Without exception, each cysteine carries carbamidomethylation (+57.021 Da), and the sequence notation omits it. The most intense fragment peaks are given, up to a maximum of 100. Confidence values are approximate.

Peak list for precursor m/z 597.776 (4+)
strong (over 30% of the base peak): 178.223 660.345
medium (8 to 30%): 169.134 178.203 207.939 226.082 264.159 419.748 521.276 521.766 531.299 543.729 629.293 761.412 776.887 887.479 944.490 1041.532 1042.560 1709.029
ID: ENPVGTFHCSMSPGNLEK(gg)NR - 90%
Explained intensity: 35%
Cleavages seen: 5 of 19
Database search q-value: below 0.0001
Source protein: Tyrosine-protein phosphatase non-receptor type 9 (PTPN9, P43378)
Residues: 313-332
Organism: Homo sapiens
Residues the ladder does not order: E1-S12, N15-L16, K18-R20
Fragment matches:
b2-18	226.082
y8^2	521.276
y3	531.299
y4	660.345
y6	887.479
y7	944.490
y8	1041.532

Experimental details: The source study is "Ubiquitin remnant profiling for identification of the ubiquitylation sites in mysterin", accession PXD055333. Species of origin: Homo sapiens. The study maps ubiquitylation sites in the ubiquitin ligase mysterin by ubiquitin remnant (K-ε-GG) profiling. HEK293T cells transiently expressed FLAG-tagged wild-type mysterin or its RING finger, RZ finger, ATPase, or combined mutants, or an empty mock control, each in duplicate. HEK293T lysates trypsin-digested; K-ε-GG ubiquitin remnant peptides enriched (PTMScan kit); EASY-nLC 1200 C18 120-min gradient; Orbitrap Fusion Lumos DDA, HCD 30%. Recorded for this sample: strain: HEK293T; material: cells; extract: K-ε-GG ubiquitin remnant peptide enrichment. Protein digestion was performed with trypsin. The fragmentation method was HCD, and the measurements were made on Orbitrap Fusion Lumos.